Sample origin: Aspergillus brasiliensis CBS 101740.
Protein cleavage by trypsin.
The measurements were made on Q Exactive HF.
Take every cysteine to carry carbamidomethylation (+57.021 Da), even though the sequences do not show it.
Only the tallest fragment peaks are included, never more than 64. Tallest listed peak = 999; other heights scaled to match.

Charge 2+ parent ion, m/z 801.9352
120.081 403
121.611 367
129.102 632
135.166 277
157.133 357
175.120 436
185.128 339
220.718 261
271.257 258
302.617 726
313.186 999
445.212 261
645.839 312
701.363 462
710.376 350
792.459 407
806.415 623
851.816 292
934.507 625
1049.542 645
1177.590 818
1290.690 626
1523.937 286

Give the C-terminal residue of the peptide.
R = arginine.

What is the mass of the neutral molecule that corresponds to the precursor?
It is 1601.856 Da, since (m/z − 1.00728) × 2 gives that value.

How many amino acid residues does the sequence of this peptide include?
Residue count: 14.

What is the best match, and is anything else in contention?
* AIQLQDKFENLGAR - 99%

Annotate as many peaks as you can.
313.186 [b3], 1177.590 [y10], 1049.542 [y9], 1290.690 [y11], 934.507 [y8], 806.415 [y7], 701.363 [y12-NH3²⁺], 175.120 [y1], 120.081 [Imm-F], 157.133 [a2], 185.128 [b2], 645.839 [y11²⁺]